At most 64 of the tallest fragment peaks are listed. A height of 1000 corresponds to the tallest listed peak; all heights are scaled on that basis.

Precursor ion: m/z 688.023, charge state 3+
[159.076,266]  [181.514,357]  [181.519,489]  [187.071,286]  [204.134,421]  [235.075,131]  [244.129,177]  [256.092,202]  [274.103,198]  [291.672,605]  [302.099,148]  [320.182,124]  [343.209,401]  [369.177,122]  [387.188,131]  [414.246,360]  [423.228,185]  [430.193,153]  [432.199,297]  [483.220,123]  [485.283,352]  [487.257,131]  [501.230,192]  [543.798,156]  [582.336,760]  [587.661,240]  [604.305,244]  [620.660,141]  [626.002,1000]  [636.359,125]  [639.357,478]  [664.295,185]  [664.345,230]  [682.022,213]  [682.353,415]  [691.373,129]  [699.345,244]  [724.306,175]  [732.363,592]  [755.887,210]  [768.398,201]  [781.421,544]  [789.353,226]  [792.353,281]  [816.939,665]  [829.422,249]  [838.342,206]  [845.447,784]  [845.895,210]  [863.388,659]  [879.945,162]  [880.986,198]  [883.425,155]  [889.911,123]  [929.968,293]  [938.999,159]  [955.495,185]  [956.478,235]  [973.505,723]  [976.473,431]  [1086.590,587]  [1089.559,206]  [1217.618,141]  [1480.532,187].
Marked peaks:
ion	m/z
y2	204.134
y5	604.305
y6	732.363
y7	845.447
y7^2+	423.228
y8	973.505
y8^2+	487.257
y9	1086.590
y9^2+	543.798
y13^2+	781.421
y14^2+	816.939
y15^2+	880.986
y15^3+	587.661
y16^3+	626.002
y17^3+	664.345
b2	187.071
b3	302.099
b4	430.193
b5	501.230
b6	664.295
b7	792.353
b8	863.388
b8^2+	432.199
b9	976.473
b10	1089.559
b11	1217.618
b16^2+	929.968
y8-H2O	955.495
y8-NH3	956.478
y12-NH3^2+	691.373
b5-H2O	483.220
a2	159.076
a3	274.103
parent-H2O^3+	682.022
parent-NH3^3+	682.353
int. DK	244.129
Candidate peptides:
1. ADDKAYQALLQLQERDGK - 0.99
Mods: none; Elemental formula: C88H144N26O31; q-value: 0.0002; Protein: Phototropin (PHOT, Q8LPD9); Species: Chlamydomonas reinhardtii

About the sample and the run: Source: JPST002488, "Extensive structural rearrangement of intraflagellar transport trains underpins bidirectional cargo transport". The sample derives from Chlamydomonas reinhardtii. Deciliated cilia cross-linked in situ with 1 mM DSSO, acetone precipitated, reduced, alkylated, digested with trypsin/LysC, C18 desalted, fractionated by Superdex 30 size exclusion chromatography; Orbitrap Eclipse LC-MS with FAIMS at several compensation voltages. Conditions of this sample: strain: CC-4422 (dhc1b-3, mt+); genotype: dhc1b-3 temperature-sensitive dynein-2 heavy chain mutant; material: cilia; treatment: 34 °C for 10 hours, in situ DSSO cross-linking; medium: Tris-acetate-phosphate (TAP); extract: DSSO cross-linked peptides, size exclusion chromatography fraction; fraction: SEC C4. enzyme=trypsin. The measurements were made on Orbitrap Eclipse.